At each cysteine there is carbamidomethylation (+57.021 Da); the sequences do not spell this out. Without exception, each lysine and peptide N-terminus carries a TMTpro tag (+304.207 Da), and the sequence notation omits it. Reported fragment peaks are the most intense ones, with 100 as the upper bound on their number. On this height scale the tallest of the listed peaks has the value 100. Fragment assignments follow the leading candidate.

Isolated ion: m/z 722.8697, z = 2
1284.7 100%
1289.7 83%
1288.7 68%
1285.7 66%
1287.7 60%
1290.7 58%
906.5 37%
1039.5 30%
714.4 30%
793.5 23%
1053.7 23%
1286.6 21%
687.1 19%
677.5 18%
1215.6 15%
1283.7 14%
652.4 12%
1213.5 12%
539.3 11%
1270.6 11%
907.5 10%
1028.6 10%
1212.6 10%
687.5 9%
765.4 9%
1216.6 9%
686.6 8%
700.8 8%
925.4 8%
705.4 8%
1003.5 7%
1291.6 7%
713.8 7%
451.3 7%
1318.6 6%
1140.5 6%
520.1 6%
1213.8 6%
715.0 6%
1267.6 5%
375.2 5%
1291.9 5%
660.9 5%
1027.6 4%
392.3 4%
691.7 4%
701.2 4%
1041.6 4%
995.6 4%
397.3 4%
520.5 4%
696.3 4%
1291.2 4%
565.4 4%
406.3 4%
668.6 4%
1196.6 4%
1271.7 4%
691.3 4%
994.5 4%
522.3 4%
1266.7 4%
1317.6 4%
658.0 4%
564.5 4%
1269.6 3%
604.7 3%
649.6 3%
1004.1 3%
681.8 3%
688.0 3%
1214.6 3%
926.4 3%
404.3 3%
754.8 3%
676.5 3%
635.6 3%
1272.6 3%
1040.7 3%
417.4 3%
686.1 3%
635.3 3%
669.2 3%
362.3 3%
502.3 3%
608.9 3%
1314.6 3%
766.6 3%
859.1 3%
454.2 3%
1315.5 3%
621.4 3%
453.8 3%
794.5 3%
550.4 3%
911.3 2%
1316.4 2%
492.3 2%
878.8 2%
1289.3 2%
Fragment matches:
ion	m/z
b(5)	906.5
y(8)	1039.5
b(4)	793.5
b(6)	1053.7
y(5) or a(3)	652.4
y(4)	539.3
b(8)	1270.6
b(5) iso1	907.5
y(6)	765.4
y(7)	925.4
y(3)-NH3	375.2
y(3)	392.3
b(1)	406.3
b(7)-NH3	1196.6
b(8) iso1	1271.7
y(4)-NH3	522.3
y(7) iso1	926.4
y(8) iso1	1040.7
b(2)-H2O	502.3
y(6) iso1	766.6
b(4) iso1	794.5
a(2)	492.3
Matches:
#1 TNCILFCGR - 99%
Calculated mass: 1443.7287 Da; Bond coverage: 7 of 8; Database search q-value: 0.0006; Protein: Serpin B8 (SERPINB8, P50452); Organism: Homo sapiens; Observed mass: 1443.725 Da; Order not fixed by the main ion series: C7-G8

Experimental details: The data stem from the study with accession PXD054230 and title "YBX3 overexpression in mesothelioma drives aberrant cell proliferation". The sample was prepared from Homo sapiens. Sample details: material: cultured cells; mixed conditions: mesothelioma patient-derived cell lines 7T, 8T, 13T and healthy primary control cells. Digestion protease: trypsin. How were the spectra acquired? On Orbitrap Fusion Lumos, using CID. Expect fragment mass errors of up to 0.5 m/z.